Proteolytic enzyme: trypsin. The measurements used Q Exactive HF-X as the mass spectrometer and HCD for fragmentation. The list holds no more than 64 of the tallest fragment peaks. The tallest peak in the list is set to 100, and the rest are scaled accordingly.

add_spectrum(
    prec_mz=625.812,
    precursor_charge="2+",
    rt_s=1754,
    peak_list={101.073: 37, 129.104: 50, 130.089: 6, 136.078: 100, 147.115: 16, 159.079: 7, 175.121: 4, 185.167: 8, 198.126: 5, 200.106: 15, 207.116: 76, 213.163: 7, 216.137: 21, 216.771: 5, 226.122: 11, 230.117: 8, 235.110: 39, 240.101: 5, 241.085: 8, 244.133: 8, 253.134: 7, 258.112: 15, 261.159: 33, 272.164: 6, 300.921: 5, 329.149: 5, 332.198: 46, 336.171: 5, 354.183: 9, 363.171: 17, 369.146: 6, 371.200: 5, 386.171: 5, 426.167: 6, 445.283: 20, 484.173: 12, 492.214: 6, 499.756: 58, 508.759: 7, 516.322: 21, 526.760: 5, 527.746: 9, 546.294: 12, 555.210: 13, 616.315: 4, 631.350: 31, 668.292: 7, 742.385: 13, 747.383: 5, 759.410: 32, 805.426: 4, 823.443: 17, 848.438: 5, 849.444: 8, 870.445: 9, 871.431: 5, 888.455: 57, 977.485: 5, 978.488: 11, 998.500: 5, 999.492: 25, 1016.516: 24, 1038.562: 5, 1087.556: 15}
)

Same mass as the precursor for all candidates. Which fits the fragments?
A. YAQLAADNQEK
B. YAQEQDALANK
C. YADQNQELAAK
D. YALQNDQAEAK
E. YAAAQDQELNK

The peptide is YAQEQDALANK (B).

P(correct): 0.99
Assigned peaks: imm. Q 101.073, y1-H2O 129.104, y1-NH3 130.089, imm. Y 136.078, y1 147.115, internal-AQ 200.106, a2 207.116, internal-QE-CO 230.117, b2 235.110, internal-QE-H2O 240.101, y2-NH3 244.133, internal-QE 258.112, y2 261.159, internal-AQE 329.149, y3 332.198, b3 363.171, y7-H2O²⁺ 371.200, internal-QEQ 386.171, y4 445.283, b4 492.214, y9-H2O²⁺ 499.756, y9²⁺ 508.759, y5 516.322, y6 631.350, y7-NH3 742.385, y7 759.410, y8-H2O 870.445, y8-NH3 871.431, y8 888.455, y9-H2O 998.500, y9-NH3 999.492, y9 1016.516, y10 1087.556